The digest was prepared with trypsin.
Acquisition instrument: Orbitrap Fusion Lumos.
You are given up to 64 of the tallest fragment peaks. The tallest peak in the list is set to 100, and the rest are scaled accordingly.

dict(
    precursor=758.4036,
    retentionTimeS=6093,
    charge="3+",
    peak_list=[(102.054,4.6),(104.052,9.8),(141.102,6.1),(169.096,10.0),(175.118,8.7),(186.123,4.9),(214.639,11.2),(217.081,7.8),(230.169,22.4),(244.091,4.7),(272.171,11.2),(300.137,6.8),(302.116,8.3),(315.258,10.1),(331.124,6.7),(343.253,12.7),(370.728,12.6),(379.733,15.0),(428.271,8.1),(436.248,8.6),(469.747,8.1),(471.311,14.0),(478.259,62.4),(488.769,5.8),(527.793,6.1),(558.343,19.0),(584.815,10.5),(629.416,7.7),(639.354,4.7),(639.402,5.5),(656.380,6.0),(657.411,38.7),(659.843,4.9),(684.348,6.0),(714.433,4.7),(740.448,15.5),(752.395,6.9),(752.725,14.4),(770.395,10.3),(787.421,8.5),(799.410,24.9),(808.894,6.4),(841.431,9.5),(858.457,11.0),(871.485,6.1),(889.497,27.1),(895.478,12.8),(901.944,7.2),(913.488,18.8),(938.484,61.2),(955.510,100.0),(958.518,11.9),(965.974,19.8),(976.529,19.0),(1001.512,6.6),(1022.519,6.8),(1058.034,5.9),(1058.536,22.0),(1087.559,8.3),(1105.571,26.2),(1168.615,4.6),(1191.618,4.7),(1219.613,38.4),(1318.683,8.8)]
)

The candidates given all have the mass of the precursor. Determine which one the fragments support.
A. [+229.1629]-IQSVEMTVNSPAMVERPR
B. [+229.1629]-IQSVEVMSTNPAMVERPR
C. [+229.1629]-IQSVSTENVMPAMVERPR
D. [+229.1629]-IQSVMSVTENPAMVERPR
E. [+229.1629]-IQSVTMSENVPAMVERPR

The answer is E. Totals of matched b and y ions: 18 for A, 18 for B, 18 for C, 18 for D and 25 for E.

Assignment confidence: high, 99%
Peak assignments: 102.05: Imm-E; 104.05: Imm-M; 141.10: internal PA-CO; 169.10: internal PA; 175.12: y1; 214.64: y3++; 217.08: internal SE; 230.17: cleaved tag; 244.09: internal EN; 272.17: y2; 300.14: internal PAM; 315.26: a1; 331.12: internal SEN; 343.25: b1; 428.27: y3; 469.75: y8-NH3++; 471.31: b2; 478.26: y8++; 527.79: y9++; 558.34: b3; 584.82: y10++; 629.42: a4; 639.35: y5-NH3; 639.40: b4-H2O; 656.38: y5; 657.41: b4; 684.35: internal PAMVER; 740.45: b5-H2O; 752.40: precursor-H2O+++; 752.73: precursor-NH3+++; 770.40: y6-NH3; 787.42: y6; 808.89: y14++; 841.43: y7-NH3; 858.46: y7; 871.49: b6-H2O; 889.50: b6; 901.94: y16++; 938.48: y8-NH3; 955.51: y8; 958.52: b7-H2O; 965.97: y17++; 976.53: b7; 1001.51: b16++; 1087.56: b8-H2O; 1105.57: b8; 1168.62: y10; 1191.62: a9; 1219.61: b9; 1318.68: b10